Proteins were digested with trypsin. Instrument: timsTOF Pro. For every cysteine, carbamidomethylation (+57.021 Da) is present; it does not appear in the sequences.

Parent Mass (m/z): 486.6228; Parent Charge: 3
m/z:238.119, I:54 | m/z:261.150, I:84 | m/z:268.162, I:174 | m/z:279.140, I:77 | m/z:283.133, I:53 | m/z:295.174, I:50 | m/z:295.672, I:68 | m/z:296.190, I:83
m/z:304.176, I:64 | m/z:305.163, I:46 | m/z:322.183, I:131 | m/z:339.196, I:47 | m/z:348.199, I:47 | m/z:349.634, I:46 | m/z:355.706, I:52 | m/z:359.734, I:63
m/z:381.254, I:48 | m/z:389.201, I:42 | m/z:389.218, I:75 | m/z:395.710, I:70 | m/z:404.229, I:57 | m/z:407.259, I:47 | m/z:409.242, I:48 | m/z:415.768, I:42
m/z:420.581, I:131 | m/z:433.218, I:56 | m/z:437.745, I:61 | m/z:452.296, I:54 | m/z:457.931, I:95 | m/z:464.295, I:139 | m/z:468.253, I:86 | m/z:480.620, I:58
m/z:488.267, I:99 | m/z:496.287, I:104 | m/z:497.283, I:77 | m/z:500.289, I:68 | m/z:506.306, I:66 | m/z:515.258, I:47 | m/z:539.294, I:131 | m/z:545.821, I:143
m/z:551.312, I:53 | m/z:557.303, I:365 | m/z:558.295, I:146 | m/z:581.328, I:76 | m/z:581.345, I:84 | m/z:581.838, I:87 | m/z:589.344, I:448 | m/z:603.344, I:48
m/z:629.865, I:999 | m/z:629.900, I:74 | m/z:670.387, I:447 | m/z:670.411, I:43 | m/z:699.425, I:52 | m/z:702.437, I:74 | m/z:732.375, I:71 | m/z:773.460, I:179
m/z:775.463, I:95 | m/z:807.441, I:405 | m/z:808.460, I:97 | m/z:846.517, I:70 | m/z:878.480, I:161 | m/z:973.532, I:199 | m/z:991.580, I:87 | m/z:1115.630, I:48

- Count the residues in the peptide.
  The peptide has 15 residues.

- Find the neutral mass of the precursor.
  First m/z − 1.00728, then × 3: 1456.847 Da.

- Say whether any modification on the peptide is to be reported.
  Negative.

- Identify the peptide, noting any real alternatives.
  AKPAVLAHIAPQGGK
Chance of being right: 0.99

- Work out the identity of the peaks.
  629.865 = y13 2+, 589.344 = int. PAVLAH, 670.387 = y7, 807.441 = y8, 557.303 = y6, 878.480 = y9, 545.821 = y11 2+, 496.287 = y10 2+, 991.580 = y10, 581.345 = y12 2+, 389.218 = y4, 395.710 = y8-NH3 2+, 480.620 = p-H2O 3+, 404.229 = y8 2+

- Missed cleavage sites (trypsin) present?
  Zero missed sites.